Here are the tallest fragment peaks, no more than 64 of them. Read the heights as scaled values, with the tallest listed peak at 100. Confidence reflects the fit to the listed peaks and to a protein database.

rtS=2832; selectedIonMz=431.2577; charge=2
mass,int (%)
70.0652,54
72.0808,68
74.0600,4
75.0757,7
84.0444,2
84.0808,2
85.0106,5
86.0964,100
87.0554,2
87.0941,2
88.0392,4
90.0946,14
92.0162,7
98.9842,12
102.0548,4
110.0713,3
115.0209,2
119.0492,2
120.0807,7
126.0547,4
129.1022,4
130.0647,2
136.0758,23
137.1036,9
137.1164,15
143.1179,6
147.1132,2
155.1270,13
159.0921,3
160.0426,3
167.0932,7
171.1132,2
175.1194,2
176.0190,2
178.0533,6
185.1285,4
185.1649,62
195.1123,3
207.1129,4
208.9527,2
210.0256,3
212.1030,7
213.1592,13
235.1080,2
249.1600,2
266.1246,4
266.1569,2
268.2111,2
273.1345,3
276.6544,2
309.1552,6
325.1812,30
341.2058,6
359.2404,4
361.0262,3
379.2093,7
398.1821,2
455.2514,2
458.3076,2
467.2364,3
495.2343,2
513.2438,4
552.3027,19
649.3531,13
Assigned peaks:
155.1270,y1
341.2058,y2
455.2514,y3
552.3027,y4
276.6544,y4 2+
649.3531,y5
325.1812,y5 2+
213.1592,b2
137.1164,y1-H2O
185.1649,a2
195.1123,int PP
212.1030,int PN
309.1552,int PPN
398.1821,int PNW
495.2343,int PPNW
70.0652,immonium P
72.0808,immonium V
86.0964,immonium L/I
87.0554,immonium N
159.0921,immonium W
Peptide: VLPPNWK[+8.0142] [0.98]
Modified residues: a heavy SILAC label on K7
Molecular formula: C36[13C]6H64N8[15N]2O9
Calculated mass: 860.5000 Da
Error: +1.0 ppm
Explained intensity: 68%
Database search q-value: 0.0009
Observed mass: 860.501 Da

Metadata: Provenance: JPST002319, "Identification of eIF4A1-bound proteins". This sample is of Homo sapiens origin. Digestion enzyme: trypsin. What were the spectra measured on? Q Exactive.